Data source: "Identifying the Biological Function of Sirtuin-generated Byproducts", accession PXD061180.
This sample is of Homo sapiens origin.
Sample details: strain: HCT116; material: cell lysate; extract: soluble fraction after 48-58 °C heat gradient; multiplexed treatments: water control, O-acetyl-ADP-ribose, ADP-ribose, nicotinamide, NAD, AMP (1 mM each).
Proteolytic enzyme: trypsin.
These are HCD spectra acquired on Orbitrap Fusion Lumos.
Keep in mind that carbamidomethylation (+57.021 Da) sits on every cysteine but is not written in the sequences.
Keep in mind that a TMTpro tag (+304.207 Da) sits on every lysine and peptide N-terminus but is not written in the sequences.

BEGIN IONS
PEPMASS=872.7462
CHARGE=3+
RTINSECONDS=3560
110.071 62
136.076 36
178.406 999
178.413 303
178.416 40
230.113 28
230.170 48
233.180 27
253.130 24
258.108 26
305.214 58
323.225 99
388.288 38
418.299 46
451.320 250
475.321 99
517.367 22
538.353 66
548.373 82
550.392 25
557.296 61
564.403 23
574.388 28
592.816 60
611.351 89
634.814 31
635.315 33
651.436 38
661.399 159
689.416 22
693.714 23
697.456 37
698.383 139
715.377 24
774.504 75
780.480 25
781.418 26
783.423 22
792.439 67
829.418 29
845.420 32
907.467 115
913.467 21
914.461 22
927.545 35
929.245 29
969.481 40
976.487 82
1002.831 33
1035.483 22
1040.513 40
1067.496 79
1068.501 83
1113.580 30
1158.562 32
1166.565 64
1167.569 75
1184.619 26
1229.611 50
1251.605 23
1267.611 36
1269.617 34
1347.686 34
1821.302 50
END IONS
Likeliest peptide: GLWMDCVTQSTGMM(+15.99)SCK
Reliability: low, 60%
Next best: GLWMDCVTQSTGM(+15.99)MSCK, low, 40%
These differ only in where the modification sits.
Source protein: Claudin-7 (CLDN7, O95471)
Residues: 49-65
Protein's organism: Homo sapiens
Precursor neutral mass: 2615.217 Da
Peak annotations (top candidate): y1 = 451.320, y2 = 611.351, y3 = 698.383, y4 = 845.420, b2 = 475.321, b3 = 661.399, b4 = 792.439, b5 = 907.467, b6 = 1067.496, b7 = 1166.565, b8 = 1267.611, y4-CH4SO = 781.418, y6-CH4SO = 969.481, intact tag = 305.214, b6 13C = 1068.501, b7 13C = 1167.569